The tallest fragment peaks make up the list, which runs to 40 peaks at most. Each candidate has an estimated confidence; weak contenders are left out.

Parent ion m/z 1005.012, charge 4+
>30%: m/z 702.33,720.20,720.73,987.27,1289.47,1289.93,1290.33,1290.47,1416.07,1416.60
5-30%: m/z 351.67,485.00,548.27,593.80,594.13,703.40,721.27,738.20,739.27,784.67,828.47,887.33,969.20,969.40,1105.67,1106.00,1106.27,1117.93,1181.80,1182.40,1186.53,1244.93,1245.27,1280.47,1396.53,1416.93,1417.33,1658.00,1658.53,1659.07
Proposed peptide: [+304.2071]-AGVEAAAEVAATEIK[+114.0317]M[+15.9949]EEESGAPGVPSGNGAPGPK[+304.2071]
P(correct): 40%
Alternative assignments: -
Measured neutral mass: 4016.019 Da
Peak annotations: 548.27: y2; 702.33: y4; 351.67: y4^2; 593.80: y10^2; 720.20: y13^2; 738.20: b13^2; 1117.93: b18^2; 1182.40: b19^2; 1289.93: b22^2; 1416.60: b25^2; 1658.53: b31^2; 703.40: y4 isotope

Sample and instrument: Species sampled: Homo sapiens. The sample: material: pluripotent stem cell chromatin; extract: anti-PCGF3+5 chromatin immunoprecipitation (RIME). The peptides come from proteins digested with trypsin. Acquired on Orbitrap Fusion Lumos with CID. Fragment masses are of low resolution, good to about 0.5 m/z.